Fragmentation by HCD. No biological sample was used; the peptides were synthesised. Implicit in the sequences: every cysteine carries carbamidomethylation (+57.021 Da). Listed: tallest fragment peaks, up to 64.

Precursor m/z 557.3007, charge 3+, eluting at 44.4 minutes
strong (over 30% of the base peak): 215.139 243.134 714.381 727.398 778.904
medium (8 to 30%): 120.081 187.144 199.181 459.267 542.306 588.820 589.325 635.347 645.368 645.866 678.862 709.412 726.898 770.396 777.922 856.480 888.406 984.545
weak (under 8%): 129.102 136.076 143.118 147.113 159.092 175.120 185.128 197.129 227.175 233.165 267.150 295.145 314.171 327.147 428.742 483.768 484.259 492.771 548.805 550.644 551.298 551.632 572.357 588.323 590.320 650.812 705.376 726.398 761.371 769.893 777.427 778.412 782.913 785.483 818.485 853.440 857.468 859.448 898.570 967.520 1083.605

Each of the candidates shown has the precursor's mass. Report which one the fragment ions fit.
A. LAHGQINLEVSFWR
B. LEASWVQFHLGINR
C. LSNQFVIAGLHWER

LEASWVQFHLGINR, listed as B.

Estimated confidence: 0.99
Fragment matches:
175.120: y1
459.267: y4
572.357: y5
709.412: y6
856.480: y7
428.742: y7++
984.545: y8
492.771: y8++
1083.605: y9
542.306: y9++
635.347: y10++
678.862: y11++
714.381: y12++
778.904: y13++
243.134: b2
314.171: b3
967.520: y8-NH3
484.259: y8-NH3++
705.376: y12-H2O++
769.893: y13-H2O++
770.396: y13-NH3++
215.139: a2
551.298: precursor-H2O+++
120.081: immonium F
159.092: immonium W
551.632: precursor-H2O+++ M+1